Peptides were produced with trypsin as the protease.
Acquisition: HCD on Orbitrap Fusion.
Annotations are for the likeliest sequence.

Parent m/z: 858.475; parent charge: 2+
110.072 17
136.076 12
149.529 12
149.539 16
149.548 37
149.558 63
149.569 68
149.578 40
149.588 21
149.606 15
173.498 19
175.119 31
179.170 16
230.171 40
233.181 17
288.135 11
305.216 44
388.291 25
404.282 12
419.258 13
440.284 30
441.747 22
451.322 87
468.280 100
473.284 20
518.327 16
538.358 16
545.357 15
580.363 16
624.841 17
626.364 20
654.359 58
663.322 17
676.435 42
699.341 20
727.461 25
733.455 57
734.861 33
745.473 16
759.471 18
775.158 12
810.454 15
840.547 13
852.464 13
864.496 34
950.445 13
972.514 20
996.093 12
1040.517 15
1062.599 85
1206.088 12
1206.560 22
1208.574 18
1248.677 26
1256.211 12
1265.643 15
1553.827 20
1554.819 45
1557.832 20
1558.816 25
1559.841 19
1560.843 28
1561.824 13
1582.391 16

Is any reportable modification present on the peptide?
Yes, list a TMTpro tag on the N-terminus and a TMTpro tag on K9.

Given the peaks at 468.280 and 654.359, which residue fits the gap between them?
The observed gap, 186.079, agrees with the residue mass of tryptophan (W), 186.079.

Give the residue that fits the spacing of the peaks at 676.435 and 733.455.
The distance between the peaks is 57.020, which fits the residue mass of glycine (G), 57.021.

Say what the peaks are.
451.322 is y1, 676.435 is y3, 733.455 is y4, 864.496 is y5, 1062.599 is y7, 1248.677 is y8, 624.841 is y8^2, 468.280 is b1, 654.359 is b2, 852.464 is b4, 1040.517 is b6, 1265.643 is b8, 440.284 is a1, 626.364 is a2, 136.076 is imm Y, 305.216 is intact tag

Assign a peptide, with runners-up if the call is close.
#1 [TMTpro]-YWPTMGPQK[TMTpro] | 0.99

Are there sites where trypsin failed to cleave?
Zero.

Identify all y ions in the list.
y1, y3, y4, y5, y7 and y8.

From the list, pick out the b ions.
b1, b2, b4, b6 and b8.

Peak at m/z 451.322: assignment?
The ion y1 accounts for m/z 451.322: the last residue (K), charge 1+.